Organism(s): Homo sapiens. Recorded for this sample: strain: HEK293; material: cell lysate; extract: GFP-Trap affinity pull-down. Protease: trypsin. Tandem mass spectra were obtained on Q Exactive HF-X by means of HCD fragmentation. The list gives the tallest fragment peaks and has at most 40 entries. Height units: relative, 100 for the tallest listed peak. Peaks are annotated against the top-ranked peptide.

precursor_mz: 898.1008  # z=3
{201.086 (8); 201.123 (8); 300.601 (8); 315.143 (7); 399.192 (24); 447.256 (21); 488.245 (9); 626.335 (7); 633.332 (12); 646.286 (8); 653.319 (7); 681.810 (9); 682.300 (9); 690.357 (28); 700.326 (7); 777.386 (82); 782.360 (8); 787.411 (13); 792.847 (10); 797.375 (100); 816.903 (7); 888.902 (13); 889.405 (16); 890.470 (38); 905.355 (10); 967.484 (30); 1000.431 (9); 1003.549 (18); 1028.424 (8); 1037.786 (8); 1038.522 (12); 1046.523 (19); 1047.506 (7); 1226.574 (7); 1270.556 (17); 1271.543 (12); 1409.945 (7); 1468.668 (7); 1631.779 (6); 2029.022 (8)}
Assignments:
m/z 488.25: y4
m/z 700.33: y6
m/z 797.38: y7
m/z 399.19: y7^2+
m/z 967.48: y9
m/z 1038.52: y10
m/z 1226.57: b12
m/z 315.14: internal-WAG
ID: VVPGAAENIEDMLEWAGIPPDESPR
Assignment confidence: 90%
Next best: none found
PTMs: none
Formula: C118H182N30O40S
Calculated monoisotopic mass: 2691.2850 Da
Explained intensity: 30%
Bond coverage: 6 of 24
From protein: Nondiscriminating glutamyl-tRNA synthetase EARS2, mitochondrial (EARS2, Q5JPH6)
Order taken from the database: V1-M12, L13-W15, G17-I18, P20-D21, E22-R25